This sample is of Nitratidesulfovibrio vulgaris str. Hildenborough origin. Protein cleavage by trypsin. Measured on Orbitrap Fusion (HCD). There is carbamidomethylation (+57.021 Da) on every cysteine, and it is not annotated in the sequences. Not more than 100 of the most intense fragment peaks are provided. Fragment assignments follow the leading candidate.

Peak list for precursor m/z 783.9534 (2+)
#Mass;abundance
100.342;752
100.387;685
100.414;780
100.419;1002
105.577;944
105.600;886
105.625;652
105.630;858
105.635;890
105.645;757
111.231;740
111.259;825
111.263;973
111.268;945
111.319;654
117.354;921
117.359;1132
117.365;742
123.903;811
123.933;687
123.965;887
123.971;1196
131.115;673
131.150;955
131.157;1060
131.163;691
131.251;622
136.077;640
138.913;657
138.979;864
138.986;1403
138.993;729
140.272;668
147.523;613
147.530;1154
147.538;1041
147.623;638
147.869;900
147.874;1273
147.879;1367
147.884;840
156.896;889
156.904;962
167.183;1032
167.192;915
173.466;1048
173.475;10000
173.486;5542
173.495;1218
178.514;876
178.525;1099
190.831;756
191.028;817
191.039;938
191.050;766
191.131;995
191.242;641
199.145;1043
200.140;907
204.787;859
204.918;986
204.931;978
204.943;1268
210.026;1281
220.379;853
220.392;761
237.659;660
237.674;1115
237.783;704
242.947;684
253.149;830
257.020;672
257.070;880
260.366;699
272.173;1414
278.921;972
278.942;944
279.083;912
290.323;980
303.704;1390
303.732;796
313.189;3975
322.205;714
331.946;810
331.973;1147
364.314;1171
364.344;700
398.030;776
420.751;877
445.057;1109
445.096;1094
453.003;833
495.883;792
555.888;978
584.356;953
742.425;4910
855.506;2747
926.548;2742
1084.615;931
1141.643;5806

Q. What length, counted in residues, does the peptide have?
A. The peptide has 17 residues.

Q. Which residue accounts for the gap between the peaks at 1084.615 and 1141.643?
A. The separation is 57.028, consistent with glycine (G) at residue mass 57.021.

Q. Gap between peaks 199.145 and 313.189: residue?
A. gap=114.044; residue=asparagine (N); residue mass=114.043

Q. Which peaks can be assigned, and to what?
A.
272.173,y2
584.356,y6
742.425,y8
855.506,y9
926.548,y10
1084.615,y12
1141.643,y13
199.145,b2
313.189,b3

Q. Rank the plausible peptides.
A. VVNLGGTAIGTGIAAPR
Conf.: near certain
Other possibilities: nothing close

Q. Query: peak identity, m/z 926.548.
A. The peak at m/z 926.548 is y10: the last 10 residues (AIGTGIAAPR), charge 1+.

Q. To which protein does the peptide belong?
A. Aspartate ammonia-lyase, putative (DVU_1766, Q72B70), residues 228 to 244.